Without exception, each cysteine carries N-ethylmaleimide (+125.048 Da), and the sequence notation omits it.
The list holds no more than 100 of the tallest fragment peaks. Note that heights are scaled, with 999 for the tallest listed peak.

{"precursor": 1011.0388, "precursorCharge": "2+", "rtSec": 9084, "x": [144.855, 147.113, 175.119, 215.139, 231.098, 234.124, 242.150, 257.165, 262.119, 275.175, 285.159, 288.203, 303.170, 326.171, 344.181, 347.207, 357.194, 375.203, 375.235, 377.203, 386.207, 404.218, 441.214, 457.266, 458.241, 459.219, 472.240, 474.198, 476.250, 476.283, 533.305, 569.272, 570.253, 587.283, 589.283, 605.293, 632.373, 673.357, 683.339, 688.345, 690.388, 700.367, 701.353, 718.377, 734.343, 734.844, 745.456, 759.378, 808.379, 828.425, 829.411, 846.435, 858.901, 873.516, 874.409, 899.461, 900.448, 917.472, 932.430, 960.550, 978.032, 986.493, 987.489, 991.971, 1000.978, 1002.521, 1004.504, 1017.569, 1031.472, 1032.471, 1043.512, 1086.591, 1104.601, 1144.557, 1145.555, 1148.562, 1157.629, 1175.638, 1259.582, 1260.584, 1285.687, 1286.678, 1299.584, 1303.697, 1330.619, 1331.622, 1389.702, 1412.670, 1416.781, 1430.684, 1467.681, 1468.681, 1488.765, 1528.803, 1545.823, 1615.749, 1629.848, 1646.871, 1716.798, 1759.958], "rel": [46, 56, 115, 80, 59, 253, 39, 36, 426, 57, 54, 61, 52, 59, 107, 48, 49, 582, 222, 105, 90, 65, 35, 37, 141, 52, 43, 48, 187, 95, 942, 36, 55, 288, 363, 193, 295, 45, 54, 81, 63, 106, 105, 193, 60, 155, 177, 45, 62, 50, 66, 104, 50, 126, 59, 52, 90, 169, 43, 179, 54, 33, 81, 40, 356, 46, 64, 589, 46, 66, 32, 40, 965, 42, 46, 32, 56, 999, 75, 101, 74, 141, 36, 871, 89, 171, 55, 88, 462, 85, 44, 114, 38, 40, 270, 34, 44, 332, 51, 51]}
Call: NFLTELQASGSQLVGTSLR
P(correct): 99%
Modified residues: none
Molecular formula: C87H145N25O30
Precursor error: +2.0 ppm
Cleavages seen: 17 of 18
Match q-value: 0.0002
Order not shown by the fragments: N1-F2
Ions assigned:
m/z 175.12: y1
m/z 288.20: y2
m/z 375.24: y3
m/z 476.28: y4
m/z 533.31: y5
m/z 632.37: y6
m/z 745.46: y7
m/z 873.52: y8
m/z 960.55: y9
m/z 1017.57: y10
m/z 1104.60: y11
m/z 1175.64: y12
m/z 1303.70: y13
m/z 1416.78: y14
m/z 1545.82: y15
m/z 1759.96: y17
m/z 262.12: b2
m/z 375.20: b3
m/z 476.25: b4
m/z 605.29: b5
m/z 718.38: b6
m/z 846.44: b7
m/z 917.47: b8
m/z 1004.50: b9
m/z 1148.56: b11
m/z 1389.70: b13
m/z 1488.77: b14
m/z 1086.59: y11-H2O
m/z 1157.63: y12-H2O
m/z 1285.69: y13-H2O
m/z 1286.68: y13-NH3
m/z 1528.80: y15-NH3
m/z 1629.85: y16-NH3
m/z 357.19: b3-H2O
m/z 458.24: b4-H2O
m/z 587.28: b5-H2O
m/z 700.37: b6-H2O
m/z 701.35: b6-NH3
m/z 828.43: b7-H2O
m/z 829.41: b7-NH3
m/z 899.46: b8-H2O
m/z 900.45: b8-NH3
m/z 986.49: b9-H2O
m/z 1043.51: b10-H2O
m/z 1259.58: b12-NH3
m/z 234.12: a2
m/z 347.21: a3
m/z 1002.52: precursor-NH3²⁺
m/z 215.14: internal LT
m/z 231.10: internal TE
m/z 242.15: internal LQ
m/z 326.17: internal LTE-H2O
m/z 344.18: internal LTE
m/z 457.27: internal LTEL
m/z 472.24: internal TELQ
m/z 1260.58: b12-NH3 iso1

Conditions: The sample analysed here came from Drosophila melanogaster. Experimental condition: strain: S2R+; material: cells; silac mix: Hakai knockdown (heavy) vs lacZ control knockdown (light), forward. Peptides were produced with trypsin as the protease. Mass spectrometer Q Exactive Plus, fragmentation HCD.